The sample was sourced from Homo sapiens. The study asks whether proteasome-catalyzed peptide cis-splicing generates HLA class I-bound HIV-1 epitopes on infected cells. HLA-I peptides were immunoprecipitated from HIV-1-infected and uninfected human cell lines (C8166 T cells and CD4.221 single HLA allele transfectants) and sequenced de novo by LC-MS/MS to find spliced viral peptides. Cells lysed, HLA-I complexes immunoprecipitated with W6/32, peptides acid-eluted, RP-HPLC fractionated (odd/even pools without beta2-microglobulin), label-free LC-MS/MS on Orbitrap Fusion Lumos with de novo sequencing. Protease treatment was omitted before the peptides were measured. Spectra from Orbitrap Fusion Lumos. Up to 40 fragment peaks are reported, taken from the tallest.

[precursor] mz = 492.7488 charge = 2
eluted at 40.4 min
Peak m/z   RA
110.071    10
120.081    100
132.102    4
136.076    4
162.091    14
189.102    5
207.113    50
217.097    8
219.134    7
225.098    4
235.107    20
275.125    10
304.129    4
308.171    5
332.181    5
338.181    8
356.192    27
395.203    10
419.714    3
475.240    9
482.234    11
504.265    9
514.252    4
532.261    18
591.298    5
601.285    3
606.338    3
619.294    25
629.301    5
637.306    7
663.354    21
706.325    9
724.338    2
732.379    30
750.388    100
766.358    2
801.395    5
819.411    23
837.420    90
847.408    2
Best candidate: FSSGLHHSL (99%)
Modifications: none; Formula: C44H65N13O13; Calculated monoisotopic mass: 983.4825 Da; Error: +0.6 ppm; Intensity explained: 81%; Bonds covered: 7 of 8; Protein: Microtubule-associated serine/threonine-protein kinase 3 (MAST3, O60307); Position in protein: 1092-1100; Precursor neutral mass: 983.483 Da; Order not fixed by the main ion series: L5-H6
Peak identities:
- y7, 750.388
- imm F, 120.081
- y8, 837.420
- a2, 207.113
- y7-H2O, 732.379
- y3, 356.192
- y8-H2O, 819.411
- y6, 663.354
- b2, 235.107
- int(SGLH), 395.203
- int(HH), 275.125
- imm H, 110.071
- y4-H2O, 475.240
- b2-H2O, 217.097
- y3-H2O, 338.181
- y2, 219.134
- y6++, 332.181
- b6, 629.301
- int(GLH), 308.171
- b3-H2O, 304.129
- int(HS), 225.098
- y1, 132.102
- y5, 606.338
- b7, 766.358